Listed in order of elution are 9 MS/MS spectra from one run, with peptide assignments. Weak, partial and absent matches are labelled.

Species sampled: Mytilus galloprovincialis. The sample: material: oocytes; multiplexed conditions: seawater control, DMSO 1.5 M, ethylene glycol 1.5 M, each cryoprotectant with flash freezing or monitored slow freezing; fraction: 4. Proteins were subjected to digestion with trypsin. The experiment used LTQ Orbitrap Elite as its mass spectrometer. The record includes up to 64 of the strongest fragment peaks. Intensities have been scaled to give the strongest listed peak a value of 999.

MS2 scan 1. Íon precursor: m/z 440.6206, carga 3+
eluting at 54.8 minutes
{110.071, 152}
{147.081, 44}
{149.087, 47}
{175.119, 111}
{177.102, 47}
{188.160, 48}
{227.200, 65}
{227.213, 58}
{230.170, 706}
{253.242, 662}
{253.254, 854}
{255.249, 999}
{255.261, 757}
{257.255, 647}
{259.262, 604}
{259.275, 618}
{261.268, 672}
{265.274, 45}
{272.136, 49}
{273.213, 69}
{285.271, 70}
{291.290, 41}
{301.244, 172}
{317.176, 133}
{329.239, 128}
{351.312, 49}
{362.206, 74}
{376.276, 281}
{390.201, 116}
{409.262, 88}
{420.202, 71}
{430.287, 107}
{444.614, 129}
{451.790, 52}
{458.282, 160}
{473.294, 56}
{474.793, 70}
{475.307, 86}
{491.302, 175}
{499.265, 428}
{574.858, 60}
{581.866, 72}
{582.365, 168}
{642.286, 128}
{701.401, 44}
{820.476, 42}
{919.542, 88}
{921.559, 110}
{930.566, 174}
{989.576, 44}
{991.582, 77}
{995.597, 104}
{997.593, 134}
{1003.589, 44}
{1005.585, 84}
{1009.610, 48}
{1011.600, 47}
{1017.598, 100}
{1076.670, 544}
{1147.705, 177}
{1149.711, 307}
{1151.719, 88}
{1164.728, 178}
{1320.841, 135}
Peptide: not identified
Observed mass: 1318.840 Da

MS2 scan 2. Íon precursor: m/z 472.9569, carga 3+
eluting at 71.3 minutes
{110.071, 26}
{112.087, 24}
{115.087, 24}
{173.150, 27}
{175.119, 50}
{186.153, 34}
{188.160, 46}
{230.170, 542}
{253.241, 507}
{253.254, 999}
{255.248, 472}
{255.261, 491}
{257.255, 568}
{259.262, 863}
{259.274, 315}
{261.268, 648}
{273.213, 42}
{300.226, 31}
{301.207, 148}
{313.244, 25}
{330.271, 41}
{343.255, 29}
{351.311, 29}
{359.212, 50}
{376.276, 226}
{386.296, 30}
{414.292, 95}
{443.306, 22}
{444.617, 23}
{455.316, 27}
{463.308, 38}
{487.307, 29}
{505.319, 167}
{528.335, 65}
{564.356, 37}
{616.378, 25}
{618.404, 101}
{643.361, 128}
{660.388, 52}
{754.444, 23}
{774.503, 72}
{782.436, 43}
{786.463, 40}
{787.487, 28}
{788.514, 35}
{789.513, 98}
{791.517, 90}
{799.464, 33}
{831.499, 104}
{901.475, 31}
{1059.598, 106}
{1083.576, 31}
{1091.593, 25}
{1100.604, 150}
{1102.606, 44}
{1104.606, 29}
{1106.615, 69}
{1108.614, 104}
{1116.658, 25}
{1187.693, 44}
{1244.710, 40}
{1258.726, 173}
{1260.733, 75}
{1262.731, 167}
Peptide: [TMT6plex]-AINDRLEK[TMT6plex], 90%
Matched intensity: 20%; Bond coverage: 7 of 7; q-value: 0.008; Observed mass: 1415.849 Da
What each peak is:
| m/z | ion |
|---|---|
| 230.170 | intact tag |
| 376.276 | y1 |
| 505.319 | y2 |
| 301.207 | b1 |
| 643.361 | b4 |
| 618.404 | y3 |
| 414.292 | b2 |
| 774.503 | y4 |
| 528.335 | b3 |
| 782.436 | b5-NH3 |
| 273.213 | a1 |
| 799.464 | b5 |
| 386.296 | a2 |
| 487.307 | y2-H2O |
| 1116.658 | y7 |
| 112.087 | Imm-R-NH3 |

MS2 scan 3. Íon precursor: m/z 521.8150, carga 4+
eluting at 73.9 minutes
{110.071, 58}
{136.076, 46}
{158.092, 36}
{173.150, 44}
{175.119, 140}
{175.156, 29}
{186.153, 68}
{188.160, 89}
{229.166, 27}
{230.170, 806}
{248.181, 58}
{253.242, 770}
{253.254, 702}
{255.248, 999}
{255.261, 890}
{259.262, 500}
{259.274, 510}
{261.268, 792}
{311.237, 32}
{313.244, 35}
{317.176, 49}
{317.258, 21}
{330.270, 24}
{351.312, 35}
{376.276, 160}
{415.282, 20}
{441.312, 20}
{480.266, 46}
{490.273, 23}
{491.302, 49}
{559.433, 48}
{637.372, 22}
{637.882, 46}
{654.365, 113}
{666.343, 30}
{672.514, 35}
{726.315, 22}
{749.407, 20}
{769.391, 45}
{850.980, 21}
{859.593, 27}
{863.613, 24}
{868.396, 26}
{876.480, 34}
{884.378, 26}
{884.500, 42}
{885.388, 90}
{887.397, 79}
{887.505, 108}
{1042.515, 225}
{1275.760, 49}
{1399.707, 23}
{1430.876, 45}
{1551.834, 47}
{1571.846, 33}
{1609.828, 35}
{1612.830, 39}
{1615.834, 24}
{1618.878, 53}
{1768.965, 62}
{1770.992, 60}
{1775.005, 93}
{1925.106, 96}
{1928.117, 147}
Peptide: [TMT6plex]-K[TMT6plex]IEK[TMT6plex]EDYDK[TMT6plex], 90%
Matched intensity: 15%; Bond coverage: 6 of 8; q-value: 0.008; Observed mass: 2083.231 Da
What each peak is:
| m/z | ion |
|---|---|
| 230.170 | intact tag |
| 376.276 | y1 |
| 654.365 | y3 |
| 491.302 | y2 |
| 559.433 | a1 |
| 136.076 | Imm-Y |
| 769.391 | y4 |
| 1430.876 | b6 |
| 672.514 | a2 |
| 415.282 | b3^2 |
| 749.407 | y8^2 |

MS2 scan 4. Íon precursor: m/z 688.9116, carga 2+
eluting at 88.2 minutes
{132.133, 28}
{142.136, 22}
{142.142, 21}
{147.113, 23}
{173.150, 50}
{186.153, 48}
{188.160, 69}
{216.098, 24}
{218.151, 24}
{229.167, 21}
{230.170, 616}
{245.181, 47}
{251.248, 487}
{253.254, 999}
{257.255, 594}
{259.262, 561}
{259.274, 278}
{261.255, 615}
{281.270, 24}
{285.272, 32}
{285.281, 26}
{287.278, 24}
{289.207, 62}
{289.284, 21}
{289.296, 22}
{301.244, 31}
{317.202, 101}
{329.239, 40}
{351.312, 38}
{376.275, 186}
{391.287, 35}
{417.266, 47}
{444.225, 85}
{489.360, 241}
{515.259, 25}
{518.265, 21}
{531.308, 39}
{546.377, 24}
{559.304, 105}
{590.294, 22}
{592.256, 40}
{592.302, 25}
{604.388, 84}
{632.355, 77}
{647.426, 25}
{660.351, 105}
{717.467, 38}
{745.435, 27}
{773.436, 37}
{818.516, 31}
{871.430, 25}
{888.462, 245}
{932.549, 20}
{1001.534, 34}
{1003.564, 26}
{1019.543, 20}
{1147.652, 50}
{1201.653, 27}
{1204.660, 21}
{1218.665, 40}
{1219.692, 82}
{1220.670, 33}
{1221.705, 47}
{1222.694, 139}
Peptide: [TMT6plex]-SQNTLDLK[TMT6plex], 95%
Matched intensity: 29%; Bond coverage: 6 of 7; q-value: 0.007; Observed mass: 1375.809 Da
What each peak is:
| m/z | ion |
|---|---|
| 230.170 | intact tag |
| 888.462 | b6 |
| 489.360 | y2 |
| 376.275 | y1 |
| 559.304 | b3 |
| 660.351 | b4 |
| 317.202 | b1 |
| 604.388 | y3 |
| 632.355 | a4 |
| 289.207 | a1 |
| 417.266 | a2 |
| 531.308 | a3 |
| 717.467 | y4 |
| 773.436 | b5 |
| 818.516 | y5 |
| 871.430 | b6-NH3 |

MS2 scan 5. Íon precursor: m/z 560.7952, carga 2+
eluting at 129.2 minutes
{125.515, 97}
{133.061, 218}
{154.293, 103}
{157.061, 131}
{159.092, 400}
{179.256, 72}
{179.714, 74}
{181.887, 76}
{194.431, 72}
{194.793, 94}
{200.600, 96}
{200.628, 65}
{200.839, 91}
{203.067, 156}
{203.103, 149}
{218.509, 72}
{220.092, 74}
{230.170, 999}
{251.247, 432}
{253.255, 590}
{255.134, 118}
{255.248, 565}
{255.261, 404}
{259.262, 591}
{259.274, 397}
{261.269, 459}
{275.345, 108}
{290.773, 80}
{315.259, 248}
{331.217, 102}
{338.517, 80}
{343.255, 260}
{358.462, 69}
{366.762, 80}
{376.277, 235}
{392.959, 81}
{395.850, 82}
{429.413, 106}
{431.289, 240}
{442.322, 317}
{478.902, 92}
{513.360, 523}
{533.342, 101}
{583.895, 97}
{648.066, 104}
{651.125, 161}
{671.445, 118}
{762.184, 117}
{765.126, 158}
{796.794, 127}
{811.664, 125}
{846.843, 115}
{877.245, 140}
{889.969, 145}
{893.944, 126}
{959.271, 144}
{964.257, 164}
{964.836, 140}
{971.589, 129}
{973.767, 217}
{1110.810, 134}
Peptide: [TMT6plex]-IVAWSDSN, 40%
Observed mass: 1119.576 Da
What each peak is:
| m/z | ion |
|---|---|
| 230.170 | intact tag |
| 513.360 | b3 |
| 159.092 | Imm-W |
| 442.322 | b2 |
| 343.255 | b1 |
| 315.259 | a1 |
| 133.061 | y1 |
| 203.067 | y2-NH3 |
| 220.092 | y2 |

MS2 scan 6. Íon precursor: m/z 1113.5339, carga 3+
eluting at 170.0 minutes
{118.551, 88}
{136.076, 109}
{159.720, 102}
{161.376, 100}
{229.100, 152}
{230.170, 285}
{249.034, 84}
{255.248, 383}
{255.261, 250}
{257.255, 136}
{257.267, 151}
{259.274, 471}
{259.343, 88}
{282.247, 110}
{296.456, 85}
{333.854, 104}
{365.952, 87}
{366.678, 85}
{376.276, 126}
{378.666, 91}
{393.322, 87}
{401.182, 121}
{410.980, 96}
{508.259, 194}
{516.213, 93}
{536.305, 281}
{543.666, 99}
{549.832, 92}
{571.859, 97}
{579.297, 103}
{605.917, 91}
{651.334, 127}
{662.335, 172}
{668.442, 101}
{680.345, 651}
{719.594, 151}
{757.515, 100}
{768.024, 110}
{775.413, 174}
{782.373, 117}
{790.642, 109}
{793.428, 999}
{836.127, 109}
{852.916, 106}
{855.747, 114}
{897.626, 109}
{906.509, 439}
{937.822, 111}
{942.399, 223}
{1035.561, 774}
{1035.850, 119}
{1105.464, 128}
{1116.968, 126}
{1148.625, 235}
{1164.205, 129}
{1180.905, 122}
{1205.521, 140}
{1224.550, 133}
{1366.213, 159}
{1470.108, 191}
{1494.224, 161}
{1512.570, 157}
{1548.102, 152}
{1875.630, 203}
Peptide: [TMT6plex]-YDATLIEINPMTEGATGQVYC[Carbamidomethyl]MDC[Carbamidomethyl]K[TMT6plex], 99%
Matched intensity: 45%; Bond coverage: 12 of 24; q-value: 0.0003; Observed mass: 3337.580 Da
What each peak is:
| m/z | ion |
|---|---|
| 793.428 | b5 |
| 1035.561 | b7 |
| 680.345 | b4 |
| 906.509 | b6 |
| 230.170 | intact tag |
| 536.305 | y2 |
| 942.399 | y5 |
| 508.259 | b2 |
| 775.413 | b5-H2O |
| 662.335 | b4-H2O |
| 229.100 | int PM |
| 1105.464 | y6 |
| 651.334 | y3 |
| 376.276 | y1 |
| 782.373 | y4 |
| 136.076 | Imm-Y |
| 579.297 | b3 |
| 516.213 | int PMTEG |

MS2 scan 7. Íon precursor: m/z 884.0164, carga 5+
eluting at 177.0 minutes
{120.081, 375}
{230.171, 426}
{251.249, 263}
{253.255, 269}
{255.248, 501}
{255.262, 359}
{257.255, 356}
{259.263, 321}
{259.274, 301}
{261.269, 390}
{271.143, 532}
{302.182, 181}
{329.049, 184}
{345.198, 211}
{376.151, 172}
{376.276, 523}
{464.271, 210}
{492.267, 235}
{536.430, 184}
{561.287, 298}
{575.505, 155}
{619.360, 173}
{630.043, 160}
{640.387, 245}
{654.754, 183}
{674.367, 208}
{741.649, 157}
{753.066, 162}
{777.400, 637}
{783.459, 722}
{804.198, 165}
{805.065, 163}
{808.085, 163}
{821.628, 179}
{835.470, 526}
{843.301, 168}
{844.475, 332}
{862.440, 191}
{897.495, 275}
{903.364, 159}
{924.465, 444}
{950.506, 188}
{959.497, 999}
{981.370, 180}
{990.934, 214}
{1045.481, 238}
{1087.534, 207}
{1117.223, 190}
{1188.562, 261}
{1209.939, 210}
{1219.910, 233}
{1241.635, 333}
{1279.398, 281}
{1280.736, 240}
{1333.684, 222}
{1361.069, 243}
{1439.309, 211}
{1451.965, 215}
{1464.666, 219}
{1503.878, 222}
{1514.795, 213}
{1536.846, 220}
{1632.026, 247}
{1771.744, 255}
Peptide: [TMT6plex]-FSPTDFYTVM[Oxidation]EPSVVGDC[Carbamidomethyl]ETTYNIETDIPNEDQK[TMT6plex], 90%
Matched intensity: 26%; Bond coverage: 9 of 33; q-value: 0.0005; Observed mass: 4415.046 Da
What each peak is:
| m/z | ion |
|---|---|
| 959.497 | y6 |
| 777.400 | b5 |
| 376.276 | y1 |
| 924.465 | b6 |
| 230.171 | intact tag |
| 120.081 | Imm-F |
| 1188.562 | b8 |
| 464.271 | b2 |
| 1087.534 | b7 |
| 862.440 | y5 |
| 619.360 | y3 |
| 376.151 | int VM[Oxidation]E |

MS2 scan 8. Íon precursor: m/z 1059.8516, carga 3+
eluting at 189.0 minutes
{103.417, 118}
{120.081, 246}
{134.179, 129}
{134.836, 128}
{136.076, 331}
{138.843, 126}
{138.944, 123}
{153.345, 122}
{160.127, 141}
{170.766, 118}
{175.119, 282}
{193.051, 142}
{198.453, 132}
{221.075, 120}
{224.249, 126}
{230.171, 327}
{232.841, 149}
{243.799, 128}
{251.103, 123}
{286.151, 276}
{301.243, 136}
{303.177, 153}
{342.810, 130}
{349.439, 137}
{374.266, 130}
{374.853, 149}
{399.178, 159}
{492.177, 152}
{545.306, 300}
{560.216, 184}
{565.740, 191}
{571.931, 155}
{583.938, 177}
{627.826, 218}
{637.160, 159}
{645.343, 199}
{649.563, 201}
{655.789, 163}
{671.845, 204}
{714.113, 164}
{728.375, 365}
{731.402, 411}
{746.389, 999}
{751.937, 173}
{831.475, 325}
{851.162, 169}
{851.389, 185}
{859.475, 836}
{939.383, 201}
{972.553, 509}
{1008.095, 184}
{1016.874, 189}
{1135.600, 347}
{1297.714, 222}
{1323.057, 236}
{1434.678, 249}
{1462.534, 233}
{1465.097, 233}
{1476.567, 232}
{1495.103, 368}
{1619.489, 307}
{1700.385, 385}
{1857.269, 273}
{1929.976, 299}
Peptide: [TMT6plex]-VNDSTIIGC[Carbamidomethyl]GGDYADFQYLQSVIEQR, 90%
Matched intensity: 41%; Bond coverage: 9 of 25; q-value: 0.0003; Observed mass: 3176.533 Da
What each peak is:
| m/z | ion |
|---|---|
| 746.389 | b5 |
| 859.475 | b6 |
| 972.553 | b7 |
| 731.402 | y6 |
| 728.375 | b5-H2O |
| 1135.600 | y9 |
| 136.076 | Imm-Y |
| 230.171 | intact tag |
| 831.475 | a6 |
| 545.306 | y4 |
| 175.119 | y1 |
| 286.151 | y2-NH3 |
| 120.081 | Imm-F |
| 645.343 | b4 |
| 303.177 | y2 |
| 301.243 | a1 |

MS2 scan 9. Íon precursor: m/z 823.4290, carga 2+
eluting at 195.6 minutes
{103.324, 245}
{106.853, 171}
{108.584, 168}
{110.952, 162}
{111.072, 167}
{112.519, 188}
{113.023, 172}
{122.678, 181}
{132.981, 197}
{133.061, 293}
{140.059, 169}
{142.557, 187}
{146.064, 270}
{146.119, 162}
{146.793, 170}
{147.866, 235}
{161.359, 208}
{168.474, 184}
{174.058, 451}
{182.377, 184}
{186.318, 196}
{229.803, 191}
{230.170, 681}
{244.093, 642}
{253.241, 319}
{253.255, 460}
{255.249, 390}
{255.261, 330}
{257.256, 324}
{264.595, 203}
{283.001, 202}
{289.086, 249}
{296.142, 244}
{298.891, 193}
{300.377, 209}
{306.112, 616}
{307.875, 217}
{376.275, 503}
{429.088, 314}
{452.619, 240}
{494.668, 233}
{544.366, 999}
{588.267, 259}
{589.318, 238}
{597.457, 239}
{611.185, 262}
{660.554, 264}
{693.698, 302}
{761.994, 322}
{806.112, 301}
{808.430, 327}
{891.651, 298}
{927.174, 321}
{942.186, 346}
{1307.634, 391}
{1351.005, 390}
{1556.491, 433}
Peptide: [Acetyl]-MDQVMQLVDPAK[TMT6plex], 90%
Matched intensity: 19%; Bond coverage: 4 of 11; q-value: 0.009; Observed mass: 1644.843 Da
What each peak is:
| m/z | ion |
|---|---|
| 544.366 | y3 |
| 230.170 | intact tag |
| 376.275 | y1 |
| 174.058 | b1 |
| 146.064 | a1 |
| 289.086 | b2 |